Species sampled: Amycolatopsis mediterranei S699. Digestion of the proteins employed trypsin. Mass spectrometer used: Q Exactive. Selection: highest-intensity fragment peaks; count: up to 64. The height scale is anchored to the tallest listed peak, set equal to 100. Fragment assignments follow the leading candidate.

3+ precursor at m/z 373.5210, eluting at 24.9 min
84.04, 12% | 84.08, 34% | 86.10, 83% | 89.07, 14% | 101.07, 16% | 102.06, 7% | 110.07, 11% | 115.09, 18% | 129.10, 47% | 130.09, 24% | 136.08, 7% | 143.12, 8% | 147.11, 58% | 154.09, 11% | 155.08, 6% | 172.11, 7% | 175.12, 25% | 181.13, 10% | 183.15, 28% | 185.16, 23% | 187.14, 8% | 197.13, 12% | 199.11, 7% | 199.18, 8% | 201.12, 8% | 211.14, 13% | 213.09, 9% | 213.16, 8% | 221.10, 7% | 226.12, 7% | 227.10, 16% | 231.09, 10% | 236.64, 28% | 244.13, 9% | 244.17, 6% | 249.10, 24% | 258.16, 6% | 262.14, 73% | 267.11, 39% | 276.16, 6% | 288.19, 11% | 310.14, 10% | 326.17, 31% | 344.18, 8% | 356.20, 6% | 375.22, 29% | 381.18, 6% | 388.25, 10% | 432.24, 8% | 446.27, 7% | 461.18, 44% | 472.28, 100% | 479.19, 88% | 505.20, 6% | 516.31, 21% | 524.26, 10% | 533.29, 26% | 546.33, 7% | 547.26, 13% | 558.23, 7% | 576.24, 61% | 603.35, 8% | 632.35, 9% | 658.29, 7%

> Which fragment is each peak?
84.04 [imm. E-H2O] | 84.08 [imm. K-NH3] | 86.10 [imm. L/I] | 102.06 [a1] | 110.07 [imm. H] | 129.10 [y1-H2O] | 130.09 [y1-NH3] | 147.11 [y1] | 183.15 [int. PL-CO] | 211.14 [int. PL] | 213.09 [int. PD] | 231.09 [b4-H2O++] | 236.64 [y4++] | 244.13 [y2-H2O] | 249.10 [b2-H2O] | 262.14 [y2] | 267.11 [b2] | 310.14 [int. PDP] | 326.17 [int. PLD] | 375.22 [y3] | 381.18 [int. PDPA] | 461.18 [b4-H2O] | 472.28 [y4] | 479.19 [b4] | 558.23 [b5-H2O] | 576.24 [b5]

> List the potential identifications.
  EHPDPAPLDK	secure

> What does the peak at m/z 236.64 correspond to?
That's y4++ at m/z 236.64, in other words the last 4 residues (PLDK), charge 2+.

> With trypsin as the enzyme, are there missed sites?
It has none.

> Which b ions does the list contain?
b2, b4 and b5.